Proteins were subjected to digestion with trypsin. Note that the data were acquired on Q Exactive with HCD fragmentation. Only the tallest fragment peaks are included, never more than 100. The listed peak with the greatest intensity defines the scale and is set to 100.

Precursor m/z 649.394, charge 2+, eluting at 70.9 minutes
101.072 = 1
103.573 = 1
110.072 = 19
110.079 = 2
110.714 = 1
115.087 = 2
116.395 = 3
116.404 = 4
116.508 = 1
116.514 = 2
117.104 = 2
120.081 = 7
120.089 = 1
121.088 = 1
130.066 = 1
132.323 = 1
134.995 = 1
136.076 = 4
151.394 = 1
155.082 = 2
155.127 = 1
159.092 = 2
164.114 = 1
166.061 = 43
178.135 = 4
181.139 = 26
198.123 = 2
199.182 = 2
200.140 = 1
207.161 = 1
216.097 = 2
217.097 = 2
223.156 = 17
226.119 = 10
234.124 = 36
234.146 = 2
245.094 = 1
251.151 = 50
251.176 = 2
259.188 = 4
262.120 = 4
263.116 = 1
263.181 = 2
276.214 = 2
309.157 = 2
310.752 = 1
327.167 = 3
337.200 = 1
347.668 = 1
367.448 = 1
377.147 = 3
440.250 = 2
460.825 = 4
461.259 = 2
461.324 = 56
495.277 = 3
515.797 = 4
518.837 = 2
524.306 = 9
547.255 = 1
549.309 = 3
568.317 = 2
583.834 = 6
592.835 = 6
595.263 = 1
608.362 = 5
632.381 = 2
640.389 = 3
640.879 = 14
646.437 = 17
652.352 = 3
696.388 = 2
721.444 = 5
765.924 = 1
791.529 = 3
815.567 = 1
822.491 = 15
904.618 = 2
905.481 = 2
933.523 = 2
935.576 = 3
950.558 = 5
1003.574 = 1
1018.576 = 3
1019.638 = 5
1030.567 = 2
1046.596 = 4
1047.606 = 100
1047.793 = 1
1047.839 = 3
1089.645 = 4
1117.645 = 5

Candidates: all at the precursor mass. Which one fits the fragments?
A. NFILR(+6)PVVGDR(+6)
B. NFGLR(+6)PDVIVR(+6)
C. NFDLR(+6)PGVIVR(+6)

Best fit: C
Matches (b and y ions) = 4 for A, 6 for B and 9 for C.

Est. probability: 0.99
Assignments: 181.139 y(1)+, 646.437 y(6)+, 461.324 y(8)++, 518.837 y(9)++, 262.120 b(2)+, 377.147 b(3)+, 652.352 b(5)+, 1018.576 b(9)+, 1117.645 b(10)+, 164.114 y(1)-NH3+, 263.181 y(2)-NH3+, 791.529 y(7)-NH3+, 904.618 y(8)-NH3+, 1019.638 y(9)-NH3+, 245.094 b(2)-NH3+, 234.124 a(2)+, 640.389 p-H2O++, 640.879 p-NH3++, 120.081 imm. F